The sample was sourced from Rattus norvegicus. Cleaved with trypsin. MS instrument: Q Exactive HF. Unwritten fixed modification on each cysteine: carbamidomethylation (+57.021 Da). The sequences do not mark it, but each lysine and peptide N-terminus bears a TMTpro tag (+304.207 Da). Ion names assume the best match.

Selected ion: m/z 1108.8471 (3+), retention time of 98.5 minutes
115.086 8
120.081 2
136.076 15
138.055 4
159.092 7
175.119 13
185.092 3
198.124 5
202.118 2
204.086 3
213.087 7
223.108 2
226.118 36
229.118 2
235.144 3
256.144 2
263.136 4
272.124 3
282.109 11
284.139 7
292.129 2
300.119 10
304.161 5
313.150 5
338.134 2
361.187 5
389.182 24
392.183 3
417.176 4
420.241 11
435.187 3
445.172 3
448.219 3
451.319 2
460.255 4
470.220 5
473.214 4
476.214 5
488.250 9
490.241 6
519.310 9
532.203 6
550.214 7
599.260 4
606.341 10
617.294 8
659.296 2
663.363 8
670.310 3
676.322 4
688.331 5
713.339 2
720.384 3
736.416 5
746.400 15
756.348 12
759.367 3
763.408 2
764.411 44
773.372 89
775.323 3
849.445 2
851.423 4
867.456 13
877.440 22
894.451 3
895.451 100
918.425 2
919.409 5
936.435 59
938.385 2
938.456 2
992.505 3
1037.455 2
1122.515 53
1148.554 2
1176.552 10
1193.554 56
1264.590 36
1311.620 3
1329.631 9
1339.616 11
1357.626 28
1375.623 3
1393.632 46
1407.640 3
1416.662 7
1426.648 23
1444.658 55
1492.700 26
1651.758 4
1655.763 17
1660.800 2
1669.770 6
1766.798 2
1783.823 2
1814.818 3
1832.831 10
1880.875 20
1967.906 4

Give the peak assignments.
175.12 y1 +R; 304.16 y2 +E; 490.24 y3 +W; 676.32 y4 +W; 773.37 y5 +P; 936.44 y6 +Y; 1122.52 y7 +W; 1193.55 y8 +A; 1264.59 y9 +A; 1393.63 y10 +E; 1492.70 y11 +V; 1655.76 y12 +Y; 1783.82 y13 +Q; 1880.88 y14 +P; 1967.91 y15 +S; 420.24 b1 +D; 519.31 b2 +V; 606.34 b3 +S; 663.36 b4 +G; 764.41 b5 +T; 895.45 b6 +M; 992.51 b7 +P; 1357.63 b10 +DSY; 1444.66 b11 +S; 1669.77 b13 +PQ; 1832.83 b14 +Y; 473.21 y3-NH3; 659.30 y4-NH3; 756.35 y5-NH3; 918.43 y6-H2O; 919.41 y6-NH3; 1375.62 y10-H2O; 1766.80 y13-NH3; 746.40 b5-H2O; 877.44 b6-H2O; 1176.55 b9-H2O; 1339.62 b10-H2O; 1426.65 b11-H2O; 1651.76 b13-H2O; 1814.82 b14-H2O; 736.42 a5; 867.46 a6; 1329.63 a10; 1416.66 a11; 185.09 int(SP); 198.12 int(PQ-CO); 213.09 int(PD); 226.12 int(PQ); 229.12 int(VE); 256.14 int(PW-CO); 272.12 int(EAA); 282.11 int(PDS-H2O); 284.14 int(PW); 292.13 int(QY); 300.12 int(PDS); 313.15 int(SPQ); 338.13 int(SYS); 389.18 int(PQY); 392.18 int(YVE); 435.19 int(SYSP); 445.17 int(TMPD); 470.22 int(PWW); 476.21 int(YSPQ); 488.25 int(PQYV); 550.21 int(PDSYS); 599.26 int(PWWE); 617.29 int(PQYVE); 688.33 int(PQYVEA); 136.08 immonium Y; 159.09 immonium W

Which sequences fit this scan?
DVSGTMPDSYSPQYVEAAWYPWWER
Certainty: almost certain, 99%

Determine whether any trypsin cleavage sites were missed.
No missed sites.

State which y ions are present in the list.
y1, y2, y3, y4, y5, y6, y7, y8, y9, y10, y11, y12, y13, y14 and y15.

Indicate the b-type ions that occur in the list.
b1, b2, b3, b4, b5, b6, b7, b10, b11, b13 and b14.

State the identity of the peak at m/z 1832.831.
m/z 1832.831: b14, the first 14 residues (DVSGTMPDSYSPQY), charge 1+.